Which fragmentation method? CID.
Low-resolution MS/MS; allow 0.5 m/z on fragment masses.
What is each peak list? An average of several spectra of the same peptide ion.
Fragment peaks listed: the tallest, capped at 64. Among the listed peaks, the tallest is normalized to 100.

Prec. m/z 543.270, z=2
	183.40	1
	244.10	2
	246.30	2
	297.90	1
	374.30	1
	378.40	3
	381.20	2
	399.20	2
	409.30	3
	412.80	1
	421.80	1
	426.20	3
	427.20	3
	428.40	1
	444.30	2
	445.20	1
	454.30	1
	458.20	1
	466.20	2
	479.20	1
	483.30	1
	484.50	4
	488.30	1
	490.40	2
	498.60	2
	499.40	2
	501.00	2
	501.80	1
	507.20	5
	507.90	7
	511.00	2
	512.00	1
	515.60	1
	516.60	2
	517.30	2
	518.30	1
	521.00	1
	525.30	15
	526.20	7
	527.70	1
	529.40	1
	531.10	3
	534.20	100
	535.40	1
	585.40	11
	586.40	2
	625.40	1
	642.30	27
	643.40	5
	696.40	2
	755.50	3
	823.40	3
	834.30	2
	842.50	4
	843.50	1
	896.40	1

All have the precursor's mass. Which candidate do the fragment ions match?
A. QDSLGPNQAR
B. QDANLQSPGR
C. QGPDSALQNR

Answer: A
Count of matched b and y ions: 13 for A, 4 for B and 1 for C.

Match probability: 99%
Annotated peaks:
  246.30 y2
  378.40 y7^2+
  426.20 b4-H2O
  427.20 b4-NH3
  534.20 parent-H2O^2+
  585.40 y5
  586.40 y5 isotope
  642.30 y6
  643.40 y6 isotope
  755.50 y7
  823.40 b8-NH3
  842.50 y8
  843.50 y8 isotope